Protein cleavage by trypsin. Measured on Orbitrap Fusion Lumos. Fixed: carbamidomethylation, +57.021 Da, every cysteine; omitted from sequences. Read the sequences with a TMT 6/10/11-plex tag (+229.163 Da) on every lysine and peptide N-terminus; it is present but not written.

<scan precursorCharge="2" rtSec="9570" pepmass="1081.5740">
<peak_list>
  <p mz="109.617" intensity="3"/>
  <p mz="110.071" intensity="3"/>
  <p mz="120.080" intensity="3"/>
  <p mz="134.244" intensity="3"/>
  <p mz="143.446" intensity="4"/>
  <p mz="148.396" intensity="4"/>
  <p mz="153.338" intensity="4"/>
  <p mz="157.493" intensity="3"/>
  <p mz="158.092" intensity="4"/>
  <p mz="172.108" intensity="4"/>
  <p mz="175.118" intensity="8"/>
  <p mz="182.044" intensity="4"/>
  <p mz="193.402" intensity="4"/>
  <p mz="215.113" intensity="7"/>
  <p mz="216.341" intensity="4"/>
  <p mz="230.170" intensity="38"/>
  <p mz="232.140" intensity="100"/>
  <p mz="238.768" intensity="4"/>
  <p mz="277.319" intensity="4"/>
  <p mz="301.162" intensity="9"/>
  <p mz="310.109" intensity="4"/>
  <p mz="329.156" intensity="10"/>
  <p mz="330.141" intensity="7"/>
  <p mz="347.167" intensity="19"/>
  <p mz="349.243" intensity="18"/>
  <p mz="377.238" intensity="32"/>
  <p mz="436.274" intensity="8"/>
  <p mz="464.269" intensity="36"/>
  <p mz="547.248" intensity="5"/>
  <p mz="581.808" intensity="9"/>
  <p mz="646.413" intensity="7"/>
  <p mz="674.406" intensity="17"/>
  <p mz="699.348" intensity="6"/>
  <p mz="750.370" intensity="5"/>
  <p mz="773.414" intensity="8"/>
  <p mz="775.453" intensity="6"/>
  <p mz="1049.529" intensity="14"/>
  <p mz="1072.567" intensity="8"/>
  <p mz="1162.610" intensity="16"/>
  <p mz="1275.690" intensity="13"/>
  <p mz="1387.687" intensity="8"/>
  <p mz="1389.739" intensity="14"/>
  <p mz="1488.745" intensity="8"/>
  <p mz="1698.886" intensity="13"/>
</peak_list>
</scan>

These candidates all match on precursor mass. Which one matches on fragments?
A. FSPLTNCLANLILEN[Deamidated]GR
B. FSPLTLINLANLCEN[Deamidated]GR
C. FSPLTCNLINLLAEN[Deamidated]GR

Final answer: C, FSPLTCNLINLLAEN[Deamidated]GR.

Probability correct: 0.99
Fragment assignments: y1 at 175.118; y2 at 232.140; y3 at 347.167; y5 at 547.248; y7 at 773.414; y12 at 1387.687; y13 at 1488.745; y15 at 1698.886; b1 at 377.238; b2 at 464.269; b4 at 674.406; b5 at 775.453; b7 at 1049.529; b8 at 1162.610; b9 at 1275.690; b10 at 1389.739; y1-NH3 at 158.092; y2-NH3 at 215.113; y3-H2O at 329.156; y3-NH3 at 330.141; a1 at 349.243; a2 at 436.274; a4 at 646.413; precursor-H2O^2+ at 1072.567; internal-PLTCNL at 699.348; imm(F) at 120.080; intact tag at 230.170